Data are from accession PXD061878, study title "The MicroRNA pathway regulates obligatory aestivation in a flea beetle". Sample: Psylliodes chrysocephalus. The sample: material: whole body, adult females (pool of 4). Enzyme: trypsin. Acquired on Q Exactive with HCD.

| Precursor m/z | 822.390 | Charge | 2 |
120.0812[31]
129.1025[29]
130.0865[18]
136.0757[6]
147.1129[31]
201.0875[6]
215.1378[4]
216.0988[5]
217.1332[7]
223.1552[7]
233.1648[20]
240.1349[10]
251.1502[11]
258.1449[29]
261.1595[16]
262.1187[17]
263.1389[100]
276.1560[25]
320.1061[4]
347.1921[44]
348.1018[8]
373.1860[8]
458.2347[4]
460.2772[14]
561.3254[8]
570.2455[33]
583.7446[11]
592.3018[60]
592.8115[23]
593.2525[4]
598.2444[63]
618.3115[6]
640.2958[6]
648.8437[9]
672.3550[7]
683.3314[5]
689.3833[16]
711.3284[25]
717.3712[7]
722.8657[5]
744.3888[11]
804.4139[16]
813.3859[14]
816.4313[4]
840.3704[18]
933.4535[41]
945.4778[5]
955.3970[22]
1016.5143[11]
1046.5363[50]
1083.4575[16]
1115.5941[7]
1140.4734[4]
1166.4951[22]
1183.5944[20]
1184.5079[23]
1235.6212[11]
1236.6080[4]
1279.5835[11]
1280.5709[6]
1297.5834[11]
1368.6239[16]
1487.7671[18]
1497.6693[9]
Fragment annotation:
* 147.1129 = y1+
* 276.1560 = y2+
* 347.1921 = y3+
* 460.2772 = y4+
* 561.3254 = y5+
* 689.3833 = y6+
* 804.4139 = y7+
* 933.4535 = y8+
* 1046.5363 = y9+
* 1183.5944 = y10+
* 592.3018 = y10++
* 648.8437 = y11++
* 348.1018 = b3+
* 598.2444 = b5+
* 711.3284 = b6+
* 840.3704 = b7+
* 955.3970 = b8+
* 1083.4575 = b9+
* 1184.5079 = b10+
* 1297.5834 = b11+
* 1368.6239 = b12+
* 1497.6693 = b13+
* 129.1025 = y1-H2O+
* 130.0865 = y1-NH3+
* 258.1449 = y2-H2O+
* 672.3550 = y6-NH3+
* 1166.4951 = b10-H2O+
* 583.7446 = b10-H2O++
* 1279.5835 = b11-H2O+
* 1280.5709 = b11-NH3+
* 640.2958 = b11-H2O++
* 320.1061 = a3+
* 570.2455 = a5+
* 683.3314 = a6+
* 813.3859 = p-H2O++
* 201.0875 = int AE
* 215.1378 = int TL
* 223.1552 = int LH-CO
* 233.1648 = int FL-CO
* 251.1502 = int LH
* 261.1595 = int FL
* 120.0812 = imm. F
Call: C[Pyro-carbamidomethyl]GFLHLEDQTLAEK (leaning, 70%)